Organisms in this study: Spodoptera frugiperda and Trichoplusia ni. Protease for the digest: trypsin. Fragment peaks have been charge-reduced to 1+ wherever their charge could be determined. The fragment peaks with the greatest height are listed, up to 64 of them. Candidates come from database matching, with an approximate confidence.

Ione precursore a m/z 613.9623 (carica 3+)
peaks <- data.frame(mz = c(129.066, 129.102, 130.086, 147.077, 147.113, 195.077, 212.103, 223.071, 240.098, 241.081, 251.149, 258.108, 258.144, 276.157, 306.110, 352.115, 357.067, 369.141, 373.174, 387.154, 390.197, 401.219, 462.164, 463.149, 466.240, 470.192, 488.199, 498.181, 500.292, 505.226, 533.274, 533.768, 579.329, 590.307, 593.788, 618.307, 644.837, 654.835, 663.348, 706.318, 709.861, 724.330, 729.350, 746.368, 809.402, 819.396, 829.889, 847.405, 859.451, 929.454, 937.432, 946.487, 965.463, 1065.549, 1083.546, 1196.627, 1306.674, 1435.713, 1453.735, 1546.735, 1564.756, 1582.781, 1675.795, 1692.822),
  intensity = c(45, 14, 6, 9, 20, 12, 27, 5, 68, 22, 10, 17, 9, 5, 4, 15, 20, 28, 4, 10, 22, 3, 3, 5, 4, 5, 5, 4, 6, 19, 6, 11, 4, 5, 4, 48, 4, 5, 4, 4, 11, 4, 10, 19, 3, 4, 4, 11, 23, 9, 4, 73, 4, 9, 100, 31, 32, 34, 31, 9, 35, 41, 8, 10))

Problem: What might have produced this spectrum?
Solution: EQEEQIHSLQLDNEK
Reliability: 0.99
Close rivals: none

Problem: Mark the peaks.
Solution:
147.113 → y(1) +K
276.157 → y(2) +E
390.197 → y(3) +N
505.226 → y(4) +D
618.307 → y(5) +L
746.368 → y(6) +Q
859.451 → y(7) +L
946.487 → y(8) +S
1083.546 → y(9) +H
1196.627 → y(10) +I
1453.735 → y(12) +EQ
1582.781 → y(13) +E
258.108 → b(2) +EQ
387.154 → b(3) +E
129.102 → y(1)-18
130.086 → y(1)-17
258.144 → y(2)-18
373.174 → y(3)-17
488.199 → y(4)-17
729.350 → y(6)-17
929.454 → y(8)-17
1065.549 → y(9)-18
533.274 → y(9)-18(2+)
533.768 → y(9)-17(2+)
590.307 → y(10)-17(2+)
1306.674 → y(11)-18
1435.713 → y(12)-18
1564.756 → y(13)-18
1692.822 → y(14)-18
847.405 → y(14)-17(2+)
240.098 → b(2)-18
241.081 → b(2)-17
369.141 → b(3)-18
498.181 → b(4)-18
1546.735 → b(13)-18
251.149 → int IH
466.240 → int QIHS

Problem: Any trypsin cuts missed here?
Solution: The peptide contains none.

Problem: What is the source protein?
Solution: Protein HEXIM1 (LOC113498926, A0A7E5W3B2, Trichoplusia ni), residues 239 to 253.